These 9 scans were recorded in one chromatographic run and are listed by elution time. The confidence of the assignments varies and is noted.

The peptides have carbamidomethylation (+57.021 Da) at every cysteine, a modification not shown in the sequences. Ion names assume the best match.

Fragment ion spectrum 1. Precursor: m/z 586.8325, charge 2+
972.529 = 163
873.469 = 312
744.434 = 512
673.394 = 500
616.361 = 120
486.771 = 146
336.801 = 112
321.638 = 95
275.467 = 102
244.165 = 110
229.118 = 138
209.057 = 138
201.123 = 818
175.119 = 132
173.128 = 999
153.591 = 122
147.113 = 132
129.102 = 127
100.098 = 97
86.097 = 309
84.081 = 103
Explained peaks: 147.113 -> y1, 616.361 -> y5, 673.394 -> y6, 744.434 -> y7, 873.469 -> y8, 972.529 -> y9, 486.771 -> y9^2+, 201.123 -> b2, 129.102 -> y1-18, 173.128 -> a2, 229.118 -> VE internal, 84.081 -> immonium K-17, 86.097 -> immonium L/I
Candidate: SIVEAGVDRVK (prob. 0.99)
Matched intensity: 83%
Measured neutral mass: 1171.650 Da

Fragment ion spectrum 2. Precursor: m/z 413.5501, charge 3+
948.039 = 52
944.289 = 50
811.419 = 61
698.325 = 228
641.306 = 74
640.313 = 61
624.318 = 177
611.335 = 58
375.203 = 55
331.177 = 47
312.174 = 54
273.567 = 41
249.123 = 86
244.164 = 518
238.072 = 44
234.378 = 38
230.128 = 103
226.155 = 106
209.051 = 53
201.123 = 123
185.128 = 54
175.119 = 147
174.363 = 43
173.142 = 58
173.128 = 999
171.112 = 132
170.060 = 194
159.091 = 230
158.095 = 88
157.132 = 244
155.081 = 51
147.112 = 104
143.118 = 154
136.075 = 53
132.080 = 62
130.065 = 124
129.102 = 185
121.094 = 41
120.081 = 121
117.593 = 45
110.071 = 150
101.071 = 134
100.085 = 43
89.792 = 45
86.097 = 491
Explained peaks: 175.119 -> y1, 312.174 -> y2, 641.306 -> y6, 698.325 -> y7, 811.419 -> y8, 158.095 -> y1-17, 230.128 -> a2, 86.097 -> immonium L/I, 110.071 -> immonium H, 159.091 -> immonium W
Candidate: WAVALGGGTNHR (prob. 0.90)
Matched intensity: 27%
Measured neutral mass: 1237.628 Da

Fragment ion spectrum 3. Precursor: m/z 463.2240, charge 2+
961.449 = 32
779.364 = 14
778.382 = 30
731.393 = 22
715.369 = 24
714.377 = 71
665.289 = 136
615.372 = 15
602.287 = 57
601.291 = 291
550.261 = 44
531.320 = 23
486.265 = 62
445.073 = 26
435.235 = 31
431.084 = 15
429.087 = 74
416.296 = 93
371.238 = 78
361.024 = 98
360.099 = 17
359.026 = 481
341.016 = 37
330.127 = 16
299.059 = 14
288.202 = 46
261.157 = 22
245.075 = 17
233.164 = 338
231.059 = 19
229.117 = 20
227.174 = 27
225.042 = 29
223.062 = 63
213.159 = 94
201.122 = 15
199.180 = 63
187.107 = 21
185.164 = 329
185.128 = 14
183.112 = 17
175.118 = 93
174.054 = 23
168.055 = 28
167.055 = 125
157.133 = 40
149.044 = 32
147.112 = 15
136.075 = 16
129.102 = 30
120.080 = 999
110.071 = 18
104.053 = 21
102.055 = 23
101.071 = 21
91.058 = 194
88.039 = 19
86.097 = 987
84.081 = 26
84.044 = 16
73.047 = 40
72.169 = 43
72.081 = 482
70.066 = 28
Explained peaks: 175.118 -> y1, 288.202 -> y2, 435.235 -> y3, 550.261 -> y4, 665.289 -> y5, 778.382 -> y6, 261.157 -> b2, 371.238 -> y3-64, 486.265 -> y4-64, 601.291 -> y5-64, 714.377 -> y6-64, 233.164 -> a2, 201.122 -> LD-28 internal, 229.117 -> LD internal, 231.059 -> DD internal, 86.097 -> immonium L/I, 88.039 -> immonium D, 104.053 -> immonium M, 120.080 -> immonium F
Candidate: FLDDM(ox)LR (prob. 0.99)
Matched intensity: 53%
Measured neutral mass: 924.433 Da

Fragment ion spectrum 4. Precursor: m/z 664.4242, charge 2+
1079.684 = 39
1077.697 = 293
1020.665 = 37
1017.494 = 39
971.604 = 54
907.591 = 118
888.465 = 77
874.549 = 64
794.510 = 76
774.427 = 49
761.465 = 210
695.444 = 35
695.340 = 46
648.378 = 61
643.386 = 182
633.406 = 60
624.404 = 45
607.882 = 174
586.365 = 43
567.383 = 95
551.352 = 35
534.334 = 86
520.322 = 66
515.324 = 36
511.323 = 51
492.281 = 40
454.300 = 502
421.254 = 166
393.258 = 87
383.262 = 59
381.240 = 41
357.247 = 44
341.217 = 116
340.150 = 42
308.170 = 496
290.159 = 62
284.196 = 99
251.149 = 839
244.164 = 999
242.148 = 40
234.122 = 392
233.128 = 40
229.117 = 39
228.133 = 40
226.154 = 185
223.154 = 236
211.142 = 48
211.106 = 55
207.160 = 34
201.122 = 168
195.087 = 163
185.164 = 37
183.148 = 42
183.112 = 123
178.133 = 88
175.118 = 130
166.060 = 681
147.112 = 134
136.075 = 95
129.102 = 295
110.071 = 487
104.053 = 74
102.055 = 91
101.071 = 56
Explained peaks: 147.112 -> y1, 244.164 -> y2, 357.247 -> y3, 454.300 -> y4, 567.383 -> y5, 695.444 -> y6, 794.510 -> y7, 907.591 -> y8, 1077.697 -> y10, 607.882 -> y11^2+, 251.149 -> b2, 308.170 -> b3, 421.254 -> b4, 534.334 -> b5, 633.406 -> b6, 761.465 -> b7, 381.240 -> b7^2+, 874.549 -> b8, 971.604 -> b9, 129.102 -> y1-18, 226.154 -> y2-18, 290.159 -> b3-18, 223.154 -> a2, 393.258 -> a4, 183.148 -> LP-28 internal, 195.087 -> HG internal, 211.142 -> LP internal, 228.133 -> VQ internal, 242.148 -> QL internal, 284.196 -> GIL internal, 341.217 -> LVQ internal, 383.262 -> GILV internal, 101.071 -> immonium Q, 110.071 -> immonium H
Candidate: IHGILVQLPLPK (prob. 0.99)
Matched intensity: 69%
Measured neutral mass: 1326.834 Da
Another precursor seems to contribute: EVELKNPYENMGAQLVR [z=3] - 175.118 -> y1, 229.117 -> b2, 515.324 -> y4, 586.365 -> y5, 643.386 -> y6, 774.427 -> y7, 888.465 -> y8

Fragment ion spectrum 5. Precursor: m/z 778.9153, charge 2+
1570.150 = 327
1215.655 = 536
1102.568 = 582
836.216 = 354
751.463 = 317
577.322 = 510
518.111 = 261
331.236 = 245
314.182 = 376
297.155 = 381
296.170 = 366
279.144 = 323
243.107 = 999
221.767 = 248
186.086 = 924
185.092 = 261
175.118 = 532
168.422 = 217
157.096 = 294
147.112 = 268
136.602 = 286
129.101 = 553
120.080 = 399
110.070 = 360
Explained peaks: 147.112 -> y1, 331.236 -> y3, 1102.568 -> y10, 1215.655 -> y11, 186.086 -> b2, 243.107 -> b3, 129.101 -> y1-18
Candidate: GQGVLSEQNIAEALK (prob. 0.90)
Matched intensity: 41%
Measured neutral mass: 1555.816 Da

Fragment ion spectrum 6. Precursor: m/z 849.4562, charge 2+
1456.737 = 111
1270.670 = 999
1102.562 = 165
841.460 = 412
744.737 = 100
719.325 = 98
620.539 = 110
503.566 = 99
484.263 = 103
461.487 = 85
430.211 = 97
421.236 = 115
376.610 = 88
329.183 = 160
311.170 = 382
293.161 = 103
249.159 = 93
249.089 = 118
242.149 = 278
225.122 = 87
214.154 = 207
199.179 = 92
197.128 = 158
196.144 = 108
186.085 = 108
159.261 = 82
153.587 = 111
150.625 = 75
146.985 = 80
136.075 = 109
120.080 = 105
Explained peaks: 484.263 -> y4, 841.460 -> y7, 421.236 -> y7^2+, 1102.562 -> y9, 1270.670 -> y11, 242.149 -> b2, 329.183 -> b3, 225.122 -> b2-17, 311.170 -> b3-18, 214.154 -> a2, 186.085 -> AN internal, 197.128 -> VP internal, 120.080 -> immonium F
Candidate: QLSVPANFPFIHATR (prob. 0.90)
Matched intensity: 65%
Measured neutral mass: 1696.898 Da

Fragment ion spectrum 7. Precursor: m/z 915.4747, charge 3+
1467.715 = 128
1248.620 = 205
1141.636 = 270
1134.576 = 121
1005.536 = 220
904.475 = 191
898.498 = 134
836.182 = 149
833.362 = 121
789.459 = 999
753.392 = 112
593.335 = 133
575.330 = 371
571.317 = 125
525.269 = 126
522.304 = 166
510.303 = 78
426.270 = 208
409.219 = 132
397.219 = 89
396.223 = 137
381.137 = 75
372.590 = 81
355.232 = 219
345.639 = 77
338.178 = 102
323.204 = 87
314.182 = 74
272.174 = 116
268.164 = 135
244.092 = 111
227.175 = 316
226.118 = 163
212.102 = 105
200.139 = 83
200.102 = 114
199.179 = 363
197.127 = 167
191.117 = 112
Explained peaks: 338.178 -> y2, 409.219 -> y3, 522.304 -> y4, 593.335 -> y5, 789.459 -> y7, 904.475 -> y8, 1005.536 -> y9, 1134.576 -> y10, 1248.620 -> y11, 227.175 -> b2, 355.232 -> b3, 426.270 -> b4, 199.179 -> a2, 197.127 -> PV internal, 200.102 -> QA internal, 226.118 -> APG internal, 244.092 -> NE internal, 268.164 -> PGI internal, 396.223 -> PGIQ internal, 525.269 -> PGIQE internal
Candidate: LIQAPGIQEASVAFANETDPVALAYR (prob. 0.90)
Matched intensity: 64%
Measured neutral mass: 2743.402 Da

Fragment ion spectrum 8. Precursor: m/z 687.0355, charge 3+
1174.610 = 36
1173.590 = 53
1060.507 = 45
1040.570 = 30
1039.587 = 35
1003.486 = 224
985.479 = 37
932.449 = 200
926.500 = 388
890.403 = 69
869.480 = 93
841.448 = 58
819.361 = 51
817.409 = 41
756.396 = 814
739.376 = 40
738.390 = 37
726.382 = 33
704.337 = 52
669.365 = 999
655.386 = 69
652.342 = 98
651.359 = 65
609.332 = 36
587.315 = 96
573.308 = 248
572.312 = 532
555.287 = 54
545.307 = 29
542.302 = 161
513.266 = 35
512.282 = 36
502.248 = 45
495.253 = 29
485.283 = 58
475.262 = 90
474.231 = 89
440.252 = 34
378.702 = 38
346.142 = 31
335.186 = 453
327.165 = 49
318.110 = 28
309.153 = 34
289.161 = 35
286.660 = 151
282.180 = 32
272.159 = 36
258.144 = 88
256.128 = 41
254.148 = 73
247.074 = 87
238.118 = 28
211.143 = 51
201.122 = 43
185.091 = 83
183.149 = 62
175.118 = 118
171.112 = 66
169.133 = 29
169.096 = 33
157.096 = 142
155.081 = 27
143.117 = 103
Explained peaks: 175.118 -> y1, 545.307 -> y4, 669.365 -> b6, 726.382 -> b7, 652.342 -> b6-17, 272.159 -> a3
Candidate: LADQIQGIM(ox)TGITGVRDVR (prob. 0.60)
Measured neutral mass: 2058.085 Da

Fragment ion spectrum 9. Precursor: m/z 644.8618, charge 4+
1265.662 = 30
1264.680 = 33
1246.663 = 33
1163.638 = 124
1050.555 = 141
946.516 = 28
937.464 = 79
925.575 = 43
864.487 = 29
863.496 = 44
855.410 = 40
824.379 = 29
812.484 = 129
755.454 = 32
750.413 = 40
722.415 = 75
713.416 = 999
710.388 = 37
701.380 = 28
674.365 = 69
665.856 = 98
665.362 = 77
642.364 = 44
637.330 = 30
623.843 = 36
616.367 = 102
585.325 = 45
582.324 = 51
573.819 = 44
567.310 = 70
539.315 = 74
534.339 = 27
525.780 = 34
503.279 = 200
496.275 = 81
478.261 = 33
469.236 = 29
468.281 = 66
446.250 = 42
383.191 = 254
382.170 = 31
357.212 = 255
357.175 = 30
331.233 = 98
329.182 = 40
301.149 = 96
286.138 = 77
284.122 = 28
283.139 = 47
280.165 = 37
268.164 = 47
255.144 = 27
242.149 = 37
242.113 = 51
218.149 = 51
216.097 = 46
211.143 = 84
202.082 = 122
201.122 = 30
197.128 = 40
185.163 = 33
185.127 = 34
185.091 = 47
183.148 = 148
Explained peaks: 218.149 -> y2, 331.233 -> y3, 503.279 -> y5, 616.367 -> y6, 713.416 -> y7, 357.212 -> y7^2+, 812.484 -> y8, 925.575 -> y9, 202.082 -> b2, 301.149 -> b3, 824.379 -> b8, 937.464 -> b9, 469.236 -> b9^2+, 1050.555 -> b10, 525.780 -> b10^2+, 1163.638 -> b11, 582.324 -> b11^2+, 1264.680 -> b12, 201.122 -> y2-17, 283.139 -> b3-18, 284.122 -> b3-17, 1246.663 -> b12-18, 623.843 -> b12-18^2+, 674.365 -> b13-18^2+, 183.148 -> PL-28 internal, 185.127 -> AL internal, 197.128 -> VP internal, 211.143 -> PL internal, 216.097 -> ASG internal, 242.149 -> GAL internal, 268.164 -> PLG internal, 286.138 -> LGD internal, 329.182 -> SGAL internal, 357.175 -> GDLA internal, 383.191 -> PLGD internal, 496.275 -> PLGDL internal, 567.310 -> PLGDLA internal
Candidate: NSVDTIGHILLTTASGALVPLGDLAK (prob. 0.99)
Matched intensity: 76%
Measured neutral mass: 2575.418 Da

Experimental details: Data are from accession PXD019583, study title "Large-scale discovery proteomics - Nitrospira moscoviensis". The sample was obtained from Nitrospira moscoviensis. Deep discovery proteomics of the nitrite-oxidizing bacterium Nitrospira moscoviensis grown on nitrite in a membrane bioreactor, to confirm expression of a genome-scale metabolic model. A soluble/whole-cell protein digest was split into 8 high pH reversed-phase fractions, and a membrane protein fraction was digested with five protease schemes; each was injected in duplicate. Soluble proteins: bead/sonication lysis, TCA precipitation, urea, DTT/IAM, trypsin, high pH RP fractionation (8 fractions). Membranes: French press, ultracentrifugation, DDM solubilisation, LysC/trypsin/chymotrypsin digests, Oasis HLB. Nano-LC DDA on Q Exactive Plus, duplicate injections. The enzyme used for digestion was trypsin.